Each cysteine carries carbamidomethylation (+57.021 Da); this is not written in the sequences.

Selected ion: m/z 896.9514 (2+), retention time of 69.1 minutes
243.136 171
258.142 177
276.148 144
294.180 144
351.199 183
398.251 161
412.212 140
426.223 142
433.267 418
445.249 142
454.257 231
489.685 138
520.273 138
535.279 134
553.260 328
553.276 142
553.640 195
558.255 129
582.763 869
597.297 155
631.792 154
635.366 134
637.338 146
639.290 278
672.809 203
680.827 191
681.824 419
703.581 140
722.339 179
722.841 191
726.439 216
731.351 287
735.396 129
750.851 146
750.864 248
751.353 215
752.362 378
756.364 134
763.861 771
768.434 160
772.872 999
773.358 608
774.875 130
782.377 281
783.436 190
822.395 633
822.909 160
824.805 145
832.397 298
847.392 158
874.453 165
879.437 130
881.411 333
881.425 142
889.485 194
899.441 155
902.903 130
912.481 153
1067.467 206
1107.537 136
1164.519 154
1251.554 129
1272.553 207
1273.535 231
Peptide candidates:
1. CDLHLLEEGPPVTTVL (confidence 60%)
Assigned peaks:
294.180 → internal-PPV
351.199 → internal-GPPV
433.267 → y4
582.763 → b10²⁺
639.290 → b5
680.827 → b12²⁺
722.339 → b13-H2O²⁺
722.841 → b13-H2O²⁺+i
726.439 → y7
731.351 → b13²⁺
752.362 → b6
772.872 → b14-H2O²⁺
822.395 → b15-H2O²⁺
881.425 → b7
912.481 → y9
1067.467 → b9
1164.519 → b10

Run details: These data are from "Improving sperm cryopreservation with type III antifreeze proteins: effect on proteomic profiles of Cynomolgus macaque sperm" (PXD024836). The sample: organism: Macaca fascicularis; material: sperm. The proteins had been digested by trypsin. Spectrometer: timsTOF Pro.